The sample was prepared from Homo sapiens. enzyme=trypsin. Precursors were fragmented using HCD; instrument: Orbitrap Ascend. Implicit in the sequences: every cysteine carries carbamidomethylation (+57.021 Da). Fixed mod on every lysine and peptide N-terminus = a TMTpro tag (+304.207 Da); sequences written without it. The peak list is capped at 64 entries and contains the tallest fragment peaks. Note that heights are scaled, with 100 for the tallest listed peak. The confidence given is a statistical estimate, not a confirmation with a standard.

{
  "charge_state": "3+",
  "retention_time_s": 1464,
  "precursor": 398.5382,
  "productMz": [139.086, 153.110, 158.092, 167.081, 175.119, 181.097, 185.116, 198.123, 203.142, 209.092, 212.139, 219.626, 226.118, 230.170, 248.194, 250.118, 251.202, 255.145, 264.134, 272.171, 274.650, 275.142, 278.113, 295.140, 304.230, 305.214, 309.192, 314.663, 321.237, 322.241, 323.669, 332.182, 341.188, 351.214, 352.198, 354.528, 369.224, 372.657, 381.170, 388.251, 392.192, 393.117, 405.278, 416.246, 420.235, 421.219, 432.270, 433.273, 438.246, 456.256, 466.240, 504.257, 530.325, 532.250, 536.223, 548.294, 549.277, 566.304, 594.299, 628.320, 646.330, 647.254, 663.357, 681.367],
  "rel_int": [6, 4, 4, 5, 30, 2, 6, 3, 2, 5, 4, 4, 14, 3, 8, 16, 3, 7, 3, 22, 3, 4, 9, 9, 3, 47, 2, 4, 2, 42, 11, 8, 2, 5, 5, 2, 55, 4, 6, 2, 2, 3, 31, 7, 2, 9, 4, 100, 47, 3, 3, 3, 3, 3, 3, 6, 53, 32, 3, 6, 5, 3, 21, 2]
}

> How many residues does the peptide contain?
Its length is 7 residues.

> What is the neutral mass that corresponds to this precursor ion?
Result 1192.593 Da; calc: (m/z − 1.00728) × 3.

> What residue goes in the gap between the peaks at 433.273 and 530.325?
The observed gap, 97.052, agrees with the residue mass of proline (P), 97.053.

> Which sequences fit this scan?
QPQS[Phospho]PPR
Estimated probability: 99%

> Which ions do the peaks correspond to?
- 158.092: y(1)-NH3
- 175.119: y(1)
- 185.116: y(3)^2+
- 198.123: internal PQ-CO
- 219.626: y(4)-H3PO4^2+
- 226.118: internal PQ
- 255.145: y(2)-NH3
- 272.171: y(2)
- 305.214: intact tag
- 332.182: y(6)-H3PO4^2+
- 351.214: y(3)-H2O
- 352.198: y(3)-NH3
- 369.224: y(3)
- 372.657: y(6)-NH3^2+
- 381.170: y(6)^2+
- 393.117: internal PQS[Phospho]
- 405.278: a(1)
- 433.273: b(1)
- 438.246: y(4)-H3PO4
- 530.325: b(2)
- 536.223: y(4)
- 566.304: y(5)-H3PO4
- 647.254: y(5)-NH3
- 663.357: y(6)-H3PO4

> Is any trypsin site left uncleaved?
The peptide contains none.

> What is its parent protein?
Pericentrin (PCNT, O95613), residues 3239 to 3245.

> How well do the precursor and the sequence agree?
The theoretical value, m/z 398.5382, yields a relative error of +0.1 ppm.

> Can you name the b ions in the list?
b1 and b2.